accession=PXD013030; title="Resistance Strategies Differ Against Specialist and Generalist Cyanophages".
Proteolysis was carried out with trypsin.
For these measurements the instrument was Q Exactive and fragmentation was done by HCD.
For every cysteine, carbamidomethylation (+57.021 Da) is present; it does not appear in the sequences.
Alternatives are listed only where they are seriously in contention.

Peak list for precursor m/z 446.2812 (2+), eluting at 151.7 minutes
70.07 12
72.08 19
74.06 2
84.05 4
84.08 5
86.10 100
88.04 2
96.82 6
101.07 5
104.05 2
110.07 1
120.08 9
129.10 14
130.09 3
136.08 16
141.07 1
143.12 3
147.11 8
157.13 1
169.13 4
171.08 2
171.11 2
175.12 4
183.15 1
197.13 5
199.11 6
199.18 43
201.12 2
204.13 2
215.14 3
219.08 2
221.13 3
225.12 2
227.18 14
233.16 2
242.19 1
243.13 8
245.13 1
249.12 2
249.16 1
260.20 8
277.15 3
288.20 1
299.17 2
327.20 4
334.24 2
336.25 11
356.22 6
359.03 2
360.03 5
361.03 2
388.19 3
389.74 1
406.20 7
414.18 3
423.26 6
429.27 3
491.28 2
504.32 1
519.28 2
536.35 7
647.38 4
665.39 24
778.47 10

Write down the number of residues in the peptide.
Residues: 7.

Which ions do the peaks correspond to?
immonium E-H2O 84.05; immonium K-NH3 84.08; immonium L/I 86.10; y1-H2O 129.10; y1-NH3 130.09; immonium Y 136.08; y1 147.11; a2 199.18; LE-CO internal 215.14; LE-H2O internal 225.12; b2 227.18; y2-H2O 242.19; LE internal 243.13; LY-CO internal 249.16; y2 260.20; LY internal 277.15; b3 356.22; ELY-H2O internal 388.19; y6^2+ 389.74; ELY internal 406.20; y3 423.26; LELY internal 519.28; y4 536.35; y5-H2O 647.38; y5 665.39; y6 778.47

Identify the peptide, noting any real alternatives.
LLELYLK - 0.99

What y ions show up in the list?
y1, y2, y3, y4, y5 and y6.

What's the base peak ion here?
The peak at m/z 86.10 comes from immonium L/I, that is, the immonium ion of leucine or isoleucine.

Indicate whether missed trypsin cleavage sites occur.
No site was missed.

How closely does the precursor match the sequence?
Referenced to the computed m/z of 446.2811, the error is +0.2 ppm.